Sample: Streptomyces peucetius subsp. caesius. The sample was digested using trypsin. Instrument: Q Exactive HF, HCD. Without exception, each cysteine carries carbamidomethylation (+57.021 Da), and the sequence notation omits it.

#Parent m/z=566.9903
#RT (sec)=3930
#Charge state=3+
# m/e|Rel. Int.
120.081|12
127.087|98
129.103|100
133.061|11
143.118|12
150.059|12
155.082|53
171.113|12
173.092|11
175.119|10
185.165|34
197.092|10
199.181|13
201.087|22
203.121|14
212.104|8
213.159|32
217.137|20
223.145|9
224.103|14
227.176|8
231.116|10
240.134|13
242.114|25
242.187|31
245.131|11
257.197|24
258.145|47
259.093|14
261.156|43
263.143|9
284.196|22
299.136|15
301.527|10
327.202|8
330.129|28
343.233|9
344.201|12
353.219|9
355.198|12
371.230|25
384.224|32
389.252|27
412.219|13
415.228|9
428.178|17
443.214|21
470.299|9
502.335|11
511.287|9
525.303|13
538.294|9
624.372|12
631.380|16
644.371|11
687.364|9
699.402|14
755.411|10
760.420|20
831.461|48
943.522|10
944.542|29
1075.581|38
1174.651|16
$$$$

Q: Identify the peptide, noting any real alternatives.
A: GPSGIIVMLAEELKKN (confidence 99%)

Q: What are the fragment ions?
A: 127.087 is a2; 133.061 is y1; 143.118 is GI-CO internal; 155.082 is b2; 171.113 is GI internal; 173.092 is AE-CO internal; 185.165 is IV-CO internal; 199.181 is II-CO internal; 201.087 is AE internal; 203.121 is VM-CO internal; 213.159 is IV internal; 217.137 is ML-CO internal; 224.103 is b3-H2O; 227.176 is II internal; 231.116 is VM internal; 240.134 is SGI-H2O internal; 242.114 is b3; 242.187 is LK internal; 245.131 is ML internal; 257.197 is KK internal; 258.145 is SGI internal; 259.093 is EE internal; 261.156 is y2; 284.196 is GII internal; 299.136 is b4; 330.129 is AEE internal; 344.201 is IVM internal; 353.219 is ELK-H2O internal; 355.198 is PSGI internal; 371.230 is ELK internal; 384.224 is a5; 389.252 is y3; 412.219 is b5; 443.214 is LAEE internal; 502.335 is y4; 525.303 is b6; 538.294 is y9²⁺; 624.372 is b7; 631.380 is y5; 644.371 is y11²⁺; 755.411 is b8; 760.420 is y6; 831.461 is y7; 944.542 is y8; 1075.581 is y9; 1174.651 is y10

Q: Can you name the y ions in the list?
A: y1, y2, y3, y4, y5, y6, y7, y8, y9, y10 and y11.